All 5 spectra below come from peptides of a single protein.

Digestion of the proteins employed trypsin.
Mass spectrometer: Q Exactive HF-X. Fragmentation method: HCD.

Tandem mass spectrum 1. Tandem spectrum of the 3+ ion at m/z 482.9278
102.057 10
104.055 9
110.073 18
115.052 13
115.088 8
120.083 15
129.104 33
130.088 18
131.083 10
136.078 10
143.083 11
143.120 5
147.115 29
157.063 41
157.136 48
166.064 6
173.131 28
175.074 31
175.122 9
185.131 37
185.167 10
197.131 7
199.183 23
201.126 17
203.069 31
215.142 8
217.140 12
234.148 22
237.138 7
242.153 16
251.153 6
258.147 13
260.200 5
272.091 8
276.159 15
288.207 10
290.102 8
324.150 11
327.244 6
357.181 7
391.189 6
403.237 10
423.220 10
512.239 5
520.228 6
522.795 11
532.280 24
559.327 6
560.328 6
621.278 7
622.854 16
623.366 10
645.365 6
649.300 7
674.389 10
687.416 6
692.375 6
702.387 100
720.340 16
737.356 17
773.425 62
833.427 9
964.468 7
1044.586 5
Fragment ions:
y_1: 147.115
y_2: 260.200
y_6: 687.416
y_9: 1044.586
y_9++: 522.795
y_11++: 622.854
b_2: 203.069
b_3: 290.102
y_1-H2O: 129.104
y_1-NH3: 130.088
b_3-H2O: 272.091
a_2: 175.074
ID: SDSLNDKDLQALK
Chance of being right: 99%
Alternative assignments: none

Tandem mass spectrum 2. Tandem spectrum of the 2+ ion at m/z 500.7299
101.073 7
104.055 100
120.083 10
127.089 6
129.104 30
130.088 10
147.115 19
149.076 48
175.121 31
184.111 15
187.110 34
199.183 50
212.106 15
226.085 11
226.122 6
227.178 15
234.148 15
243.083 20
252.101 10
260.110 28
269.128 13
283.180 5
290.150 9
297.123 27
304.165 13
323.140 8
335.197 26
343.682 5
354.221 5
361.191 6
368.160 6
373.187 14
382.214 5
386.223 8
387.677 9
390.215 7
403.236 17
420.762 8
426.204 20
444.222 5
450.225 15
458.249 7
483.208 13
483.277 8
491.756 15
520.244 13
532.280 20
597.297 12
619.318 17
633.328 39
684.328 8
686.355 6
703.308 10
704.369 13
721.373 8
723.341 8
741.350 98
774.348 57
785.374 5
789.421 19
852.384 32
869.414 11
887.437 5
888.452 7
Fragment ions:
y_1: 147.115
y_2: 234.148
y_3: 335.197
y_4: 450.225
y_5: 597.297
y_6: 684.328
y_7: 741.350
y_8: 869.414
b_2: 260.110
y_1-H2O: 129.104
y_1-NH3: 130.088
y_5-H2O++: 290.150
y_7-H2O: 723.341
y_8-NH3: 852.384
y_8-H2O++: 426.204
b_2-NH3: 243.083
immonium Q: 101.073
immonium M: 104.055
immonium F: 120.083
ID: MQGSFDTSK
Chance of being right: 99%
Alternative assignments: none

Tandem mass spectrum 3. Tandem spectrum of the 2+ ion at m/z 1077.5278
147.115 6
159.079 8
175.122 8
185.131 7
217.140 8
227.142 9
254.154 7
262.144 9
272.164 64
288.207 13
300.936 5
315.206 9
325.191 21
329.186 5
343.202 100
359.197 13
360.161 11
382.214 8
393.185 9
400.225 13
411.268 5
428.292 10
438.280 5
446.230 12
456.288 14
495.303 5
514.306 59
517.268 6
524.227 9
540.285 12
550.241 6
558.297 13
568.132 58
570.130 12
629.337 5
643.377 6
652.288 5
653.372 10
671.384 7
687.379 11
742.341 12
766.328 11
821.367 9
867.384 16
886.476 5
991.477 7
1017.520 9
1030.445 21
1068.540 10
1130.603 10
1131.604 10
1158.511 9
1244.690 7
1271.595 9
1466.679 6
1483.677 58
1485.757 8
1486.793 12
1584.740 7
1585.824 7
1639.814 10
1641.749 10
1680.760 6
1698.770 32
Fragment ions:
y_1: 147.115
y_2: 262.144
y_3: 393.185
y_4: 524.227
y_5: 652.288
y_6: 766.328
y_7: 867.384
y_8: 1030.445
y_9: 1158.511
y_10: 1271.595
y_12: 1483.677
y_12++: 742.341
y_14: 1641.749
y_15: 1698.770
b_2: 159.079
b_3: 272.164
b_4: 343.202
b_5: 456.288
b_8: 671.384
y_15-H2O: 1680.760
b_3-H2O: 254.154
b_4-H2O: 325.191
b_5-H2O: 438.280
b_6-H2O: 495.303
b_8-H2O: 653.372
a_4: 315.206
a_5: 428.292
internal AL: 185.131
internal IGGT: 329.186
ID: SALAIGGTPDLQYTNQMMDK
Chance of being right: 99%
Alternative assignments: none

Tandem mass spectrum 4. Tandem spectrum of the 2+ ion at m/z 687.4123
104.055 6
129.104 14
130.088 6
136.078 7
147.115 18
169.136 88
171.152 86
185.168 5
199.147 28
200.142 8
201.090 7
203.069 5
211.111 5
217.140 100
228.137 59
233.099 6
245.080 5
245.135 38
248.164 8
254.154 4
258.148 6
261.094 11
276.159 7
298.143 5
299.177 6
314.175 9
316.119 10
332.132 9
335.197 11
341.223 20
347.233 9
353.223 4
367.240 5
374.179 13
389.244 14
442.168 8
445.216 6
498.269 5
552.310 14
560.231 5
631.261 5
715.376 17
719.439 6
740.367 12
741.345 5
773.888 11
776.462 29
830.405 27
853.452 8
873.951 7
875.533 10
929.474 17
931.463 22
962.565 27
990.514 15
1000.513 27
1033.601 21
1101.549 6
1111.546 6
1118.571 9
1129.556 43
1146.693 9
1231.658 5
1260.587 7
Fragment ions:
y_1: 147.115
y_3: 347.233
y_7: 719.439
y_8: 776.462
y_9: 875.533
y_10: 962.565
y_11: 1033.601
y_12: 1146.693
b_2: 228.137
b_3: 341.223
y_1-H2O: 129.104
y_1-NH3: 130.088
b_2-NH3: 211.111
a_2: 200.142
internal ASV: 258.148
internal NLA: 299.177
ID: INLASVGGTTISLK
Chance of being right: 99%
Alternative assignments: none
Further peaks fit a co-eluting peptide: LMEAVDYYLEK (2+), giving b_2 245.135, y_2 276.159, b_3 374.179, y_3 389.244, b_4 445.216, y_4 552.310, y_5 715.376, y_6 830.405, y_7 929.474, y_8 1000.513, y_9 1129.556

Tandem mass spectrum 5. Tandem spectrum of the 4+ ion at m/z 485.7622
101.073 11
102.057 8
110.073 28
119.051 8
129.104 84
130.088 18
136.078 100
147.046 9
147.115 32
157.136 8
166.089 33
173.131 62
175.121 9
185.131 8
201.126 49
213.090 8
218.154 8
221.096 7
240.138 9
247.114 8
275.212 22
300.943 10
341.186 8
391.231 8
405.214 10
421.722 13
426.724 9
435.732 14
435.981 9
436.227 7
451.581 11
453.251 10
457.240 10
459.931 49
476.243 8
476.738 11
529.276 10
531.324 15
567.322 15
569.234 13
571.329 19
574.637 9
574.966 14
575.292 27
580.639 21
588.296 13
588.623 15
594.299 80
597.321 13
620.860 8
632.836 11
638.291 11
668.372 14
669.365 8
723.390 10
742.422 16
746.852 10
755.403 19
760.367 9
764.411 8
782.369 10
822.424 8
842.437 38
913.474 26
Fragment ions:
y_1: 147.115
y_2: 275.212
y_4: 567.322
y_5: 668.372
y_6: 755.403
y_7: 842.437
y_7++: 421.722
y_8: 913.474
y_8++: 457.240
y_14++: 764.411
y_16+++: 580.639
y_16++++: 435.732
b_2: 201.126
y_1-H2O: 129.104
y_1-NH3: 130.088
a_2: 173.131
internal PDK: 341.186
internal PDKTLN: 669.365
immonium E: 102.057
immonium Y: 136.078
y_16++++ iso1: 435.981
ID: ISPDKTLNGTASSTYEKK
Chance of being right: 99%
Alternative assignments: none

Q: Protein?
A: ABC transporter permease (CKN69_05960, A0A5F0MUJ3, Carnobacterium divergens).

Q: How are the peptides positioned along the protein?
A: SDSLNDKDLQALK (72-84), ISPDKTLNGTASSTYEKK (93-110), SALAIGGTPDLQYTNQMMDK (111-130), INLASVGGTTISLK (172-185), MQGSFDTSK (197-205).

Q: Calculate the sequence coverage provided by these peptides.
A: The sequence coverage is 74 of 408 residues, equal to 18%.